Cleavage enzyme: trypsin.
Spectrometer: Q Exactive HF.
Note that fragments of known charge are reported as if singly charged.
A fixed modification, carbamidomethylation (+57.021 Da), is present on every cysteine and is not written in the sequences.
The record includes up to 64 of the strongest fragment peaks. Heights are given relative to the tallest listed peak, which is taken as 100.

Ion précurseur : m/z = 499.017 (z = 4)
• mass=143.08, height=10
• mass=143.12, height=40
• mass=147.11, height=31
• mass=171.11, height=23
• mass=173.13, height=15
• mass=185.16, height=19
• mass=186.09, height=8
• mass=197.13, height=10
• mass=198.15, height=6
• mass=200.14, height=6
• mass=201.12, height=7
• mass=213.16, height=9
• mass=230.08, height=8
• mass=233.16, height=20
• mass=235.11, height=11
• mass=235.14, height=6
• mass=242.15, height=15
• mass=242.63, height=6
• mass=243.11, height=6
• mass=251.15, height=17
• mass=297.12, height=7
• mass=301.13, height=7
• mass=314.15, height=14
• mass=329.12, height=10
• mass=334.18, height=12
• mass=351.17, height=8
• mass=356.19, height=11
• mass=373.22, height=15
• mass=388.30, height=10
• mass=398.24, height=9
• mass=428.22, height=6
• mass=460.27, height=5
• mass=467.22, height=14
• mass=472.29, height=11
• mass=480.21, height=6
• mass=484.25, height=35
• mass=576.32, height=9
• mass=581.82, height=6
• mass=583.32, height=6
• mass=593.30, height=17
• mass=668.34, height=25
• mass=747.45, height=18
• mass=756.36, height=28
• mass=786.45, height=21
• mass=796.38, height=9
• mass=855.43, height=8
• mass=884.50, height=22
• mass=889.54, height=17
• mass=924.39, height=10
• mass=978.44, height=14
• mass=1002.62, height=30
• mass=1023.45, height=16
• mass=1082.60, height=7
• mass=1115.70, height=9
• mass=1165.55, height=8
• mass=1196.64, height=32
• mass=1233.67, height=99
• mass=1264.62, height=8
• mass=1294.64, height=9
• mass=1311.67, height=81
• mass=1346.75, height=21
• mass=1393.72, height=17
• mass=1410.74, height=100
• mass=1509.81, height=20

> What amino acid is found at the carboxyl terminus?
K, lysine.

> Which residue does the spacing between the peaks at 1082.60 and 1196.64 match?
The peaks are 114.04 apart, matching asparagine (N) with residue mass 114.04.

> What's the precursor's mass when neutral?
A neutral mass of 1992.039 Da follows from (m/z − 1.00728) × 4.

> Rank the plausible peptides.
* AVANQVVDNYYRPDLKK (secure)

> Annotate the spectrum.
a2: 143.12
y1: 147.11
b2: 171.11
b3: 242.15
internal ANQ: 314.15
b4: 356.19
y7++: 460.27
b5-NH3: 467.22
b5: 484.25
b6: 583.32
y8: 1082.60
y9: 1196.64
y10-NH3: 1294.64
y10: 1311.67
y11-NH3: 1393.72
y11: 1410.74
y12: 1509.81